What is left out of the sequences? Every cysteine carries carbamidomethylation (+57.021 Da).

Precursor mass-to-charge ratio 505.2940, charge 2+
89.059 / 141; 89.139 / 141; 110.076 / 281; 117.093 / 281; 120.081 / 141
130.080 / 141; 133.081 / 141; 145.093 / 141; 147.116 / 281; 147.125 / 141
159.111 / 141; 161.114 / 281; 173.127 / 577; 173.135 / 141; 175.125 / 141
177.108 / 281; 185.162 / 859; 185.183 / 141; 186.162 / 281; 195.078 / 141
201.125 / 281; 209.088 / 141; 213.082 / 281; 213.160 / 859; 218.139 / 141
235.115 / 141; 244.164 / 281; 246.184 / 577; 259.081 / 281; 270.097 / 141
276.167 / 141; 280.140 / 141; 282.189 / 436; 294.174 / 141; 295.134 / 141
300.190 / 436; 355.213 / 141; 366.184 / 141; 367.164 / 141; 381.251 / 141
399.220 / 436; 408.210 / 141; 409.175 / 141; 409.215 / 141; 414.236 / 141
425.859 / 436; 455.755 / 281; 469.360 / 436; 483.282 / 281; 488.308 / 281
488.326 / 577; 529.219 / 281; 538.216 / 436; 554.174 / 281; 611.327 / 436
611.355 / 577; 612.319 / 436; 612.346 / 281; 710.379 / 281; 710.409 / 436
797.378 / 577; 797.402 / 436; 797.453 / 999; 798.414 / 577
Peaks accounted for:
147.116 → y1
355.213 → y3
483.282 → y5
611.327 → y7
710.409 → y8
797.402 → y9
399.220 → y9++
455.755 → y10++
213.160 → b2
300.190 → b3
201.125 → y2-NH3
409.215 → y4-NH3
282.189 → b3-H2O
381.251 → b4-H2O
185.162 → a2
280.140 → internal AHA
186.162 → a2 M+1
Call: VISVGAGAHAK (near certain, 99%)
Calculated mass: 1008.5716 Da
Matched intensity: 33%
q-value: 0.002
From protein: Large ribosomal subunit protein uL5 (rplE, P56033)
Protein's organism: Helicobacter pylori
Stretches of unproven order: G5-A6, G7-A8, H9-A10

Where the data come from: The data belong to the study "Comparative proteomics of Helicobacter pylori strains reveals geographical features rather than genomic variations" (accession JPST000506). Recorded for this sample: organism: Helicobacter pylori. The enzyme used for digestion was trypsin.